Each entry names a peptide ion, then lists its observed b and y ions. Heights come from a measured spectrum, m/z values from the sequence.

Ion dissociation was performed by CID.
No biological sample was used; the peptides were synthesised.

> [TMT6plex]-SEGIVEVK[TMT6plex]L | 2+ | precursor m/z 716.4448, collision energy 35
{317.202, 120} b1+
{446.245, 330} b2+
{489.360, 380} y2+
{503.266, 290} b3+
{588.428, 819} y3+
{616.350, 739} b4+
{650.897, 999} b8++
{816.539, 649} y5+
{844.461, 659} b6+
{929.623, 110} y6+
{943.530, 360} b7+
{986.645, 549} y7+
{1115.687, 160} y8+

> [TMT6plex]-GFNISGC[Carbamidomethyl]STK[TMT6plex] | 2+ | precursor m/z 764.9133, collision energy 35
{287.192, 80} b1+
{376.276, 220} y1+
{434.260, 140} b2+
{434.723, 10} y6++
{477.323, 130} y2+
{548.303, 599} b3+
{564.355, 210} y3+
{661.387, 410} b4+
{724.386, 150} y4+
{748.419, 290} b5+
{781.408, 380} y5+
{805.441, 80} b6+
{868.440, 999} y6+
{965.471, 170} b7+
{981.524, 250} y7+
{1052.503, 110} b8+
{1095.567, 280} y8+
{1153.551, 110} b9+
{1242.635, 80} y9+

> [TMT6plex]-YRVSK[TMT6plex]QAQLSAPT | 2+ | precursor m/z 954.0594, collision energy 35
{549.335, 20} b2+
{610.879, 40} b6++
{646.398, 50} b7++
{710.427, 340} b8++
{735.435, 10} b4+
{757.946, 30} y12++
{766.969, 300} b9++
{810.485, 739} b10++
{815.426, 20} y8+
{846.004, 999} b11++
{894.530, 70} b12++
{1092.693, 20} b5+
{1220.752, 10} b6+
{1291.789, 20} b7+
{1419.847, 20} b8+
{1532.931, 10} b9+
{1619.963, 10} b10+
{1691.000, 40} b11+

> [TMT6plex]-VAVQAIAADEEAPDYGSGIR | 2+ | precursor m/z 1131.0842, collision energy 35
{329.239, 80} b1+
{345.224, 30} y3+
{400.276, 260} b2+
{432.257, 20} y4+
{489.278, 40} y5+
{499.344, 270} b3+
{627.403, 420} b4+
{652.341, 999} y6+
{690.307, 10} y13++
{698.440, 609} b5+
{767.368, 30} y7+
{811.524, 659} b6+
{864.421, 500} y8+
{881.916, 30} y17++
{882.561, 509} b7+
{935.458, 470} y9+
{953.598, 300} b8+
{1064.501, 200} y10+
{1068.625, 729} b9+
{1193.543, 649} y11+
{1197.668, 200} b10+
{1308.570, 390} y12+
{1326.710, 390} b11+
{1379.607, 420} y13+
{1397.747, 450} b12+
{1450.645, 729} y14+
{1563.729, 330} y15+
{1609.827, 559} b14+
{1634.766, 280} y16+
{1762.824, 180} y17+
{1772.890, 50} b15+
{1861.893, 170} y18+
{1916.944, 20} b17+
{1932.930, 200} y19+
{1973.965, 10} b18+